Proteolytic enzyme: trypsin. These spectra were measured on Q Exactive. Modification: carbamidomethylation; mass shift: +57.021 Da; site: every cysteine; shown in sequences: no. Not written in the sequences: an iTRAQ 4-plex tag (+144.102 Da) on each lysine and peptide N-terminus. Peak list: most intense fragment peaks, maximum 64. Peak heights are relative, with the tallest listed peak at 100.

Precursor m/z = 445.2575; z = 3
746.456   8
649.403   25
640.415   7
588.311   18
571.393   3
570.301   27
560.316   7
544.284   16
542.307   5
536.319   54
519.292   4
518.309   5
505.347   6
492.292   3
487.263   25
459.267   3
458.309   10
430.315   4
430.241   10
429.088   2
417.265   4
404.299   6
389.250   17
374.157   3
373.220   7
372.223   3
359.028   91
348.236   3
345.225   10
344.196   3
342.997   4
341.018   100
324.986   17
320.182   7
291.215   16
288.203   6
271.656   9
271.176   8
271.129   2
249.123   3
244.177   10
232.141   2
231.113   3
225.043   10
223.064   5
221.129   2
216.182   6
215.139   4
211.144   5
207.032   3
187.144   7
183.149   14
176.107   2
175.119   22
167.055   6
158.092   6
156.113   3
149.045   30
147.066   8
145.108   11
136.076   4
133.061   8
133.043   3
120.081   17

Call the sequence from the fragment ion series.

The precursor sits at m/z 445.2575 with charge 3+, so the neutral mass is 1332.751 Da.

y ladder as read from the C-terminus, with water plus a proton (19.018) as the base:
y1 175.119: +156.101 = R
y2 288.203: +113.084 = L/I
y3 389.250: +101.047 = T
y4 536.319: +147.069 = F
y5 649.403: +113.084 = L/I
y6 746.456: +97.053 = P
Remainder from the last y ion to MH+: 587.30 = a gap of unknown composition

The b series is read from the N-terminus and starts from a proton (1.007):
b1 244.177: +243.170 = V with the terminal +144.10
b2 373.220: +129.043 = E
b3 430.241: +57.021 = G
b4 487.263: +57.022 = G
b5 588.311: +101.048 = T

The matching sequence is VEGGTPLFTLR, which has a calculated mass of 1332.752 Da. The steps do not tell L from I, so the letters chosen there are not shown by the ladders.

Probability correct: 99%
Annotation: {"536.319": "y4", "570.301": "b5-H2O", "649.403": "y5", "487.263": "b4", "175.119": "y1", "588.311": "b5", "389.250": "y3", "120.081": "imm F", "145.108": "tag ion", "345.225": "a2", "244.177": "b1", "430.241": "b3", "746.456": "y6", "271.176": "y2-NH3", "373.220": "b2", "560.316": "a5", "288.203": "y2", "158.092": "y1-NH3", "216.182": "a1", "518.309": "y4-H2O", "519.292": "y4-NH3", "372.223": "y3-NH3", "459.267": "a4"}